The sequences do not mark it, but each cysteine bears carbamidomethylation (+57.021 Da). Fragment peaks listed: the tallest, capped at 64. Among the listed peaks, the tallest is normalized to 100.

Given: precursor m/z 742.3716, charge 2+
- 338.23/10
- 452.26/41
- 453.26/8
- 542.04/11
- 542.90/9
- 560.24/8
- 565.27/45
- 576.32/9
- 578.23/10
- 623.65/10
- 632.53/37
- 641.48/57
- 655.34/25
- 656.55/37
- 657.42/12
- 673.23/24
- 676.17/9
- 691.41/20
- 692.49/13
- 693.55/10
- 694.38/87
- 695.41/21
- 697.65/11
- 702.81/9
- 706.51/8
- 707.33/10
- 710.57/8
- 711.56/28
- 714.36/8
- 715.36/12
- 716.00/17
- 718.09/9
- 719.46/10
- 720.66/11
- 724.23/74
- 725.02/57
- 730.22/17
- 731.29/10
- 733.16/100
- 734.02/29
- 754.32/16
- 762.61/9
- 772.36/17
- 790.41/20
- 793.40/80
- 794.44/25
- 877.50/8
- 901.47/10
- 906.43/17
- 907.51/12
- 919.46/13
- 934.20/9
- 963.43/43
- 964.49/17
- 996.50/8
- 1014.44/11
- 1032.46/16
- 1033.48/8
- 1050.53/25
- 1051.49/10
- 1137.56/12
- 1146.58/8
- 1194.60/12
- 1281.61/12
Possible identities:
- TTSGSSGLVEINYR, 0.99
Modified residues: none; Precursor mass error: -1.9 ppm; Share of listed intensity explained: 58%; Bonds covered: 11 of 13; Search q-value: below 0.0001; Residues the ladder does not order: Y13-R14
Labelled peaks: 338.23 is y2, 452.26 is y3, 453.26 is y3 iso1, 560.24 is b7-H2O, 565.27 is y4, 578.23 is b7, 641.48 is y12²⁺, 673.23 is b8-H2O, 691.41 is b8, 694.38 is y5, 695.41 is y5 iso1, 733.16 is parent-H2O²⁺, 772.36 is b9-H2O, 790.41 is b9, 793.40 is y6, 794.44 is y6 iso1, 901.47 is b10-H2O, 906.43 is y7, 907.51 is y7 iso1, 919.46 is b10, 963.43 is y8, 964.49 is y8 iso1, 1014.44 is b11-H2O, 1032.46 is b11, 1050.53 is y9, 1051.49 is y9 iso1, 1137.56 is y10, 1146.58 is b12, 1194.60 is y11, 1281.61 is y12

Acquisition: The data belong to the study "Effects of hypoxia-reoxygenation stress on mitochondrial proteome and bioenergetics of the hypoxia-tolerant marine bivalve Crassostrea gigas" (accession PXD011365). Sample species: Magallana gigas. Experimental condition: material: gill mitochondria; extract: phosphoprotein-enriched mitochondrial proteins. The proteins underwent trypsin digestion. MS2 resolution: low (0.5 m/z tolerance).